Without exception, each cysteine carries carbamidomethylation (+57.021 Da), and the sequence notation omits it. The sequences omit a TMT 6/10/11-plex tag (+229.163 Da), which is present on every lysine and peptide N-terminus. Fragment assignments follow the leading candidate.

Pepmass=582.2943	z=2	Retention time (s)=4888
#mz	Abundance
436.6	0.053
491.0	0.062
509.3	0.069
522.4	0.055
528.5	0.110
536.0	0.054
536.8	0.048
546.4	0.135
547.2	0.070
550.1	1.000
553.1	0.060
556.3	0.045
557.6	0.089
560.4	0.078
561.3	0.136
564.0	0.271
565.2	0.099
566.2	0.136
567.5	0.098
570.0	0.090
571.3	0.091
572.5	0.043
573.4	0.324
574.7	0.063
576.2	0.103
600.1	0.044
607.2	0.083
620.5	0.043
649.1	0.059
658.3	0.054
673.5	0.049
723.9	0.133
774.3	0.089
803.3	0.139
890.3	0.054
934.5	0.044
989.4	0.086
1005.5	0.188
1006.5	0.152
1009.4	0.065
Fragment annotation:
ion	m/z
y7	774.3
b2	550.1
b3	607.2
b5	803.3
b6	890.3
b7	989.4
parent-H2O++	573.4
Peptide matches:
1. CCGPVSVR (99%)
Modified residues: only the fixed ones
Monoisotopic mass: 1162.5790 Da
Precursor mass error: -4.2 ppm
Share of listed intensity explained: 38%
Cleavages seen: 6 of 7
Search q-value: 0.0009
Source protein: Protein-glutamine gamma-glutamyltransferase 2 (Tgm2, Q9WVJ6)
Position in protein: 370-377
Protein's organism: Rattus norvegicus

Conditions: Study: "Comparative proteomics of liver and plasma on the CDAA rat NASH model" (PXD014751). Sample from Rattus norvegicus. Conditions of this sample: strain: Han Wistar (RjHan:WI); time: 12 weeks on diet; diet: CDAA and CSAA animals mixed in one TMT plex. Proteins were digested with trypsin. Instrument: Orbitrap Fusion Lumos, CID. Fragment tolerance: 0.5 m/z.